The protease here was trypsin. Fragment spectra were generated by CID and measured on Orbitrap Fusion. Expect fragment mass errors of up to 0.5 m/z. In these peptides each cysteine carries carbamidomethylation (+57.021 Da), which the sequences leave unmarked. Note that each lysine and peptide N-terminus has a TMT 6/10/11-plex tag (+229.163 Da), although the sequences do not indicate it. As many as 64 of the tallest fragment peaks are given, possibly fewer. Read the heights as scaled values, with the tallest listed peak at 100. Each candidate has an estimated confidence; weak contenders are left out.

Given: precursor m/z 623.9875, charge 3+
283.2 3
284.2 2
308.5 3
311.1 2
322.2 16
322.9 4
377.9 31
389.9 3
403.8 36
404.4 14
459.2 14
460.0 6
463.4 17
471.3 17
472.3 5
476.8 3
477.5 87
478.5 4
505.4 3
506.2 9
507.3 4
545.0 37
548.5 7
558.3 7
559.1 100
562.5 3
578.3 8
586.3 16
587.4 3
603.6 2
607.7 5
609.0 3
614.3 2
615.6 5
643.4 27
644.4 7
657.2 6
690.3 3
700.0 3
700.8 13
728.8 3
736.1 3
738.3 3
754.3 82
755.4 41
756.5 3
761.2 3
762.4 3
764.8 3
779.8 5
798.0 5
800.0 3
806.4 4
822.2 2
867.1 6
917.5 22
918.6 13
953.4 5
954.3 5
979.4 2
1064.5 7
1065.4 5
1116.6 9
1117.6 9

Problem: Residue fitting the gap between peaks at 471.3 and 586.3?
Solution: The gap comes to 115.0. The residue that fits is aspartate (D), residue mass 115.0.

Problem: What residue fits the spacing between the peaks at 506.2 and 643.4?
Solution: Here the gap is 137.2, a match for histidine (H) with its residue mass of 137.1.

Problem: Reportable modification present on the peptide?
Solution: No reportable modification.

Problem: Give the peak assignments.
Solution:
mz,ion
471.3,y5
586.3,y6 +D
754.3,y8 +PA
377.9,y8^2+
917.5,y9 +Y
459.2,y9^2+
1064.5,y10 +F
614.3,y11^2+ +Y
506.2,b2 +YL
643.4,b3 +H
322.2,b3^2+
806.4,b4 +Y
403.8,b4^2+
477.5,b5^2+ +F
1116.6,b6 +Y
559.1,b6^2+
700.8,b9^2+ +PAD
728.8,b10^2+ +G
800.0,b12^2+ +AA
472.3,y5 isotope
507.3,b2 isotope
587.4,y6 isotope
644.4,b3 isotope
755.4,y8 isotope
918.6,y9 isotope
1065.4,y10 isotope

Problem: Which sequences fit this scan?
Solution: YLHYFYPADGAAPR
Confidence: secure

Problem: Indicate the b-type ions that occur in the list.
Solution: b2, b3, b4, b5, b6, b9, b10 and b12.

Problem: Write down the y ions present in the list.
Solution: y5, y6, y8, y9, y10 and y11.

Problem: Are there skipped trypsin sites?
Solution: No site was missed.